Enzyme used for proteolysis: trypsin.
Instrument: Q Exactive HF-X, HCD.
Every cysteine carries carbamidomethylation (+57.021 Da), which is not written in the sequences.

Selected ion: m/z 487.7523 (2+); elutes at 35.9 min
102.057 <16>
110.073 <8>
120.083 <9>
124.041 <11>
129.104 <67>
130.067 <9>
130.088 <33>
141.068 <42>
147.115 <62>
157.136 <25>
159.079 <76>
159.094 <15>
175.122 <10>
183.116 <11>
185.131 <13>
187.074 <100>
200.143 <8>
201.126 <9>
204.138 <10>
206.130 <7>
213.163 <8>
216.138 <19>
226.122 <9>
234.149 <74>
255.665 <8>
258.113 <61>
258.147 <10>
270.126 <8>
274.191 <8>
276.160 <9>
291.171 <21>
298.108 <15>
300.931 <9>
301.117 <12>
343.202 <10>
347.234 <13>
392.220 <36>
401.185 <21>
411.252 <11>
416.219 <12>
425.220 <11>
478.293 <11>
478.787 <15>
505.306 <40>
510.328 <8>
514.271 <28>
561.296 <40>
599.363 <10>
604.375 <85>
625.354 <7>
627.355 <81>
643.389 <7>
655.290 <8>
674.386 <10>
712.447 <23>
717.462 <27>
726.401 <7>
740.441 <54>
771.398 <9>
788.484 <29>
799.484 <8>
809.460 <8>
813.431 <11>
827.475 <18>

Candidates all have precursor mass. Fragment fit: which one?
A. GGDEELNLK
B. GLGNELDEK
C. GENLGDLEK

Choice C (GENLGDLEK).

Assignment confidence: near certain, 99%
Identified fragments: 102.057: E immonium; 129.104: y1-H2O; 130.088: y1-NH3; 147.115: y1; 159.079: a2; 187.074: b2; 258.147: y2-H2O; 276.160: y2; 301.117: b3; 561.296: y5; 674.386: y6; 771.398: y7-NH3
Probable co-eluting peptide: VGTM(+15.99)GALSTDVHVR, 3+, precursor 486.92. Ions: 175.122: y1; 274.191: y2; 411.252: y3; 625.354: y5; 726.401: y6; 813.431: y7